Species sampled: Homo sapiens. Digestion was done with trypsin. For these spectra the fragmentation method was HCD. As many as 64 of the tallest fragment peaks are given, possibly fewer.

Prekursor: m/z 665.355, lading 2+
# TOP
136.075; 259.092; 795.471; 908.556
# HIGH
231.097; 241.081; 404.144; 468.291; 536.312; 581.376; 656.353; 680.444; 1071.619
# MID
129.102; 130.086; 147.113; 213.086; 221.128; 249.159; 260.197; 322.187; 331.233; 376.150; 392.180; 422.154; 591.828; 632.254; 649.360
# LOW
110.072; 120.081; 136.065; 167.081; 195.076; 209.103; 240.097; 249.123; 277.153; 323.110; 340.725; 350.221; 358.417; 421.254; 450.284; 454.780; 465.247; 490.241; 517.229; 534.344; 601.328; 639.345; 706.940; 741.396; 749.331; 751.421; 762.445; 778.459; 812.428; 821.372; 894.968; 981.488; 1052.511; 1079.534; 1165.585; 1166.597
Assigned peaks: 147.11 = y1 +K | 260.20 = y2 +L | 331.23 = y3 +A | 468.29 = y4 +H | 581.38 = y5 +L | 680.44 = y6 +V | 340.73 = y6^2 | 795.47 = y7 +D | 908.56 = y8 +L | 454.78 = y8^2 | 1071.62 = y9 +Y | 536.31 = y9^2 | 259.09 = b2 +EQ(+0.98) | 422.15 = b3 +Y | 749.33 = b6 +LDV | 129.10 = y1-H2O | 130.09 = y1-NH3 | 450.28 = y4-H2O | 591.83 = y10-H2O^2 | 241.08 = b2-H2O | 404.14 = b3-H2O | 517.23 = b4-H2O | 632.25 = b5-H2O | 1052.51 = b9-H2O | 1165.59 = b10-H2O | 231.10 = a2 | 656.35 = p-H2O^2 | 209.10 = int. HA | 249.16 = int. YL-CO | 277.15 = int. YL | 322.19 = int. LHA | 392.18 = int. YLD | 421.25 = int. VLHA | 465.25 = int. DVLH | 110.07 = immonium H | 136.08 = immonium Y | 1166.60 = b10-H2O isotope
Peptide: EQ(+0.98)YLDVLHALK
Confidence: 0.99
PTMs: deamidation on Q2
Formula: C61H96N14O19
Protein: TBC1 domain family member 7 (TBC1D7, Q9P0N9)
Protein positions: 83-93
Observed mass: 1328.695 Da
Order taken from the database: E1-Q2